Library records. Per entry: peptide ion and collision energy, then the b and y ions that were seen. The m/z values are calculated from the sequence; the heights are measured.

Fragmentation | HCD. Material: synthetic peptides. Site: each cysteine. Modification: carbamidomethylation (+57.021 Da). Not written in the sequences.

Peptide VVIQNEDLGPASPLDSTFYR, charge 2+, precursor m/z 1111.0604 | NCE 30
<pre>
    175.12 [77] (y1)
    199.14 [239] (b2)
    312.23 [75] (b3)
    338.18 [69] (y2)
    440.29 [38] (b4)
    485.25 [104] (y3)
    554.33 [32] (b5)
    586.30 [65] (y4)
    655.82 [33] (y12^2+)
    673.33 [305] (y5)
    683.37 [59] (b6)
    788.36 [86] (y6)
    798.40 [115] (b7)
    911.48 [53] (b8)
    968.50 [32] (b9)
    998.49 [539] (y8)
    1085.53 [283] (y9)
    1156.56 [46] (y10)
    1253.62 [711] (y11)
    1310.64 [999] (y12)
    1423.72 [244] (y13)
    1538.75 [232] (y14)
    1667.79 [108] (y15)
    1781.83 [120] (y16)
</pre>

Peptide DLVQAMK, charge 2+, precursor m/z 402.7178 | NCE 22
<pre>
    147.11 [50] (y1)
    229.12 [333] (b2)
    239.13 [2] (y4^2+)
    278.15 [43] (y2)
    288.66 [50] (y5^2+)
    328.19 [43] (b3)
    345.20 [30] (y6^2+)
    349.19 [84] (y3)
    456.25 [5] (b4)
    477.25 [280] (y4)
    527.28 [20] (b5)
    576.32 [999] (y5)
    658.32 [4] (b6)
    689.40 [7] (y6)
</pre>

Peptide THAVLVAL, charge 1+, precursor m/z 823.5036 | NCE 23
<pre>
    239.11 [55] (b2)
    302.21 [6] (y3)
    310.15 [122] (b3)
    409.22 [284] (b4)
    514.36 [10] (y5)
    522.30 [472] (b5)
    585.40 [22] (y6)
    621.37 [999] (b6)
    692.41 [643] (b7)
    722.46 [9] (y7)
</pre>

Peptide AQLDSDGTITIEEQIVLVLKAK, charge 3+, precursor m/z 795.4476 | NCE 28
<pre>
    147.11 [85] (y1)
    200.10 [845] (b2)
    313.19 [140] (b3)
    346.24 [75] (y3)
    459.33 [119] (y4)
    558.40 [82] (y5)
    671.48 [88] (y6)
    742.46 [100] (y13^2+)
    770.55 [143] (y7)
    799.00 [94] (y14^2+)
    878.03 [185] (y16^2+)
    883.63 [93] (y8)
    935.55 [252] (y17^2+)
    979.06 [377] (y18^2+)
    1036.58 [697] (y19^2+)
    1093.12 [999] (y20^2+)
    1269.78 [213] (y11)
    1382.86 [122] (y12)
    1483.91 [253] (y13)
</pre>

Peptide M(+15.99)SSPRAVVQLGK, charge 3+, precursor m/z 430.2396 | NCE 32
<pre>
    147.11 [375] (y1)
    159.11 [12] (y3^2+)
    204.13 [772] (y2)
    223.14 [19] (y4^2+)
    235.07 [93] (b2)
    272.68 [54] (y5^2+)
    317.22 [541] (y3)
    323.65 [15] (b6^2+)
    373.19 [40] (b7^2+)
    422.72 [17] (b8^2+)
    435.78 [26] (y8^2+)
    445.28 [257] (y4)
    484.31 [999] (y9^2+)
    486.75 [13] (b9^2+)
    527.82 [496] (y10^2+)
    544.35 [287] (y5)
    571.34 [552] (y11^2+)
    643.41 [33] (y6)
    646.30 [18] (b6)
    714.45 [58] (y7)
    745.37 [44] (b7)
    844.43 [60] (b8)
    972.49 [36] (b9)
</pre>

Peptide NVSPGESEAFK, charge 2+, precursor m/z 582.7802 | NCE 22
<pre>
    147.11 [4] (y1)
    214.12 [647] (b2)
    294.18 [3] (y2)
    301.15 [192] (b3)
    365.22 [9] (y3)
    384.18 [10] (y7^2+)
    432.71 [154] (y8^2+)
    476.22 [368] (y9^2+)
    525.76 [15] (y10^2+)
    581.29 [21] (y5)
    584.27 [4] (b6)
    710.34 [5] (y6)
    767.36 [44] (y7)
    864.41 [749] (y8)
    951.44 [999] (y9)
    1050.51 [4] (y10)
</pre>

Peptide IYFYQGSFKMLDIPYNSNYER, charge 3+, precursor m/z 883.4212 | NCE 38
<pre>
    175.12 [337] (y1)
    277.15 [503] (b2)
    424.22 [81] (b3)
    668.30 [107] (y5)
    782.34 [346] (y6)
    945.41 [347] (y7)
    1042.46 [999] (y8)
    1155.54 [191] (y9)
    1270.57 [120] (y10)
    1514.69 [97] (y12)
</pre>

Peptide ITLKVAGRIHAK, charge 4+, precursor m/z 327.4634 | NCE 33
<pre>
    147.11 [401] (y1)
    215.14 [139] (b2)
    218.15 [293] (y2)
    327.21 [236] (y9^3+)
    355.21 [57] (y3)
    376.73 [189] (y7^2+)
    426.26 [370] (y8^2+)
    490.31 [216] (y9^2+)
    681.42 [240] (y6)
    752.45 [999] (y7)
    851.52 [719] (y8)
</pre>

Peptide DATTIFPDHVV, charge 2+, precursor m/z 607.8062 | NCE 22
<pre>
    118.09 [11] (y1)
    187.07 [96] (b2)
    217.15 [10] (y2)
    288.12 [149] (b3)
    354.21 [27] (y3)
    357.18 [7] (y6^2+)
    389.17 [120] (b4)
    413.73 [17] (y7^2+)
    464.25 [34] (y8^2+)
    469.24 [16] (y4)
    499.73 [3] (b9^2+)
    502.25 [197] (b5)
    514.77 [155] (y9^2+)
    566.29 [538] (y5)
    649.32 [85] (b6)
    713.36 [999] (y6)
    746.37 [3] (b7)
    826.45 [217] (y7)
    927.49 [179] (y8)
    998.46 [4] (b9)
    1028.54 [44] (y9)
    1097.53 [8] (b10)
</pre>

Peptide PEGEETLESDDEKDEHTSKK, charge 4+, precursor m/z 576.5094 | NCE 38
<pre>
    147.11 [339] (y1)
    227.10 [577] (b2)
    275.21 [242] (y2)
    284.12 [409] (b3)
    300.68 [71] (y5^2+)
    362.24 [329] (y3)
    365.20 [65] (y6^2+)
    413.17 [829] (b4)
    422.71 [29] (y7^2+)
    463.29 [426] (y4)
    473.55 [51] (y12^3+)
    486.76 [131] (y8^2+)
    542.21 [735] (b5)
    551.28 [281] (y9^2+)
    608.79 [317] (y10^2+)
    643.26 [902] (b6)
    666.31 [270] (y11^2+)
    709.82 [999] (y12^2+)
    729.39 [252] (y6)
    756.34 [461] (b7)
    774.34 [673] (y13^2+)
    830.89 [134] (y14^2+)
    844.42 [375] (y7)
    881.41 [70] (y15^2+)
    972.51 [191] (y8)
    1101.55 [98] (y9)
    1216.58 [57] (y10)
</pre>

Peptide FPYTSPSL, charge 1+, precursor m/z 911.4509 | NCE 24
<pre>
    219.13 [9] (y2)
    245.13 [73] (b2)
    316.19 [320] (y3)
    403.22 [175] (y4)
    408.19 [168] (b3)
    504.27 [95] (y5)
    509.24 [216] (b4)
    596.27 [999] (b5)
    667.33 [84] (y6)
    693.32 [33] (b6)
    764.38 [130] (y7)
    780.36 [119] (b7)
</pre>